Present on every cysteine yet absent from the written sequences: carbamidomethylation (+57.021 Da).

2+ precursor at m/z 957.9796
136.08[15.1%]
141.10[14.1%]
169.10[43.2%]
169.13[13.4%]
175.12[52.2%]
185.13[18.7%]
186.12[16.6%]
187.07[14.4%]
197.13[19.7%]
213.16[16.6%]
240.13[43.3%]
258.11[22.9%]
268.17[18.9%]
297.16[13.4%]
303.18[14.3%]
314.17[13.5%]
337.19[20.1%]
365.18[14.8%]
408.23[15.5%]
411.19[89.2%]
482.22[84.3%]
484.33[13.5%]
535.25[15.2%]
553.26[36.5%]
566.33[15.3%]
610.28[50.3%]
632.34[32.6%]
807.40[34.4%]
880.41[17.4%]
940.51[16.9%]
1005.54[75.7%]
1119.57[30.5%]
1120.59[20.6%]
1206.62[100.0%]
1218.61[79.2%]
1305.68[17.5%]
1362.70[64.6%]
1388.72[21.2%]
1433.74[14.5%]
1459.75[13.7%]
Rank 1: (-17.03)-QLADAAGVSNPYLSQIER - 0.99
Modified residues: cyclisation to pyroglutamate on the N-terminus
Share of listed intensity explained: 62%
Cleavages seen: 9 of 17
Protein match: Helix-turn-helix domain-containing protein (OGH68_16725, A0ABY6IB67)
Position in protein: 26-43
Protein's organism: Streptomyces peucetius
Assigned peaks:
immonium Y 136.08
y1 175.12
internal-LA 185.13
internal-AD 187.07
a2 197.13
internal-ADA 258.11
a3 268.17
b4 411.19
b5 482.22
b6-H2O 535.25
b6 553.26
b7 610.28
y5 632.34
y8 1005.54
y9 1119.57
y10 1206.62
y11 1305.68
y12 1362.70
y13 1433.74
Probably co-isolated: TAGILAGLPQSVPGYSIDR, 2+, precursor 958.02. Ions: y7 807.40, y11 1218.61, y13 1388.72, y14 1459.75

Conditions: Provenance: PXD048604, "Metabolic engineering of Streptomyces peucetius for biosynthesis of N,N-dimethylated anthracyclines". The sample was obtained from Streptomyces peucetius subsp. caesius. Protein cleavage by trypsin. Spectra from Q Exactive HF, fragmentation method HCD.